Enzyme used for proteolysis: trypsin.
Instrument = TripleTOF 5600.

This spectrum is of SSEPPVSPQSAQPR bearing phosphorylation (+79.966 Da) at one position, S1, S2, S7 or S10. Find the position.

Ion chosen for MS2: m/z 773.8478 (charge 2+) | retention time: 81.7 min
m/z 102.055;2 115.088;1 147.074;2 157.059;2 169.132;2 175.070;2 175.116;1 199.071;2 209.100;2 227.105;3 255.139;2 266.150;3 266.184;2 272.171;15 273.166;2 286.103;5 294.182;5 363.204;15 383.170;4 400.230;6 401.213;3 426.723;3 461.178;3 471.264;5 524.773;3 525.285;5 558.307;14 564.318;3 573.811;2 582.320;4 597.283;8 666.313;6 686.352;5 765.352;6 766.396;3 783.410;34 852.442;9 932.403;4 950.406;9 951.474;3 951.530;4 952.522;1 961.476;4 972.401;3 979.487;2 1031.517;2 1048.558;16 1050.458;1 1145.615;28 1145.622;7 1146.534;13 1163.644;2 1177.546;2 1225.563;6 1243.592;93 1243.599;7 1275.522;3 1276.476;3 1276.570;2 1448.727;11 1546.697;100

When tested against y5 at 558.307, y6 at 686.352 and y7 at 783.410, the placement at S7 holds and the placement at S10 does not. The fragment evidence, y8 at 950.406, y10 at 1146.534 and y11 at 1243.592, agrees with S7 but not with S2. The fragment evidence, y8 at 950.406, y10 at 1146.534 and y11 at 1243.592, agrees with S7 but not with S1. Modified at S7: SSEPPVS(+79.97)PQSAQPR.

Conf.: confident
Peak labels: {"1243.59": "y11", "783.41": "y7", "1145.62": "y11-H3PO4", "1048.56": "y10-H3PO4", "272.17": "y2", "558.31": "y5", "1146.53": "y10", "852.44": "y8-H3PO4", "950.41": "y8", "597.28": "b6", "1225.56": "y11-H2O", "666.31": "b7-H3PO4", "400.23": "y3", "294.18": "PPV internal", "471.26": "y4", "286.10": "b3-H2O", "686.35": "y6", "932.40": "y8-H2O", "461.18": "PPVS(+79.97) internal", "1275.52": "b12", "426.72": "y8-H3PO4++", "524.77": "y10-H3PO4++", "766.40": "y7-NH3", "102.06": "immonium E", "157.06": "b2-H2O", "1177.55": "b12-H3PO4", "147.07": "a2", "175.07": "b2", "175.12": "y1"}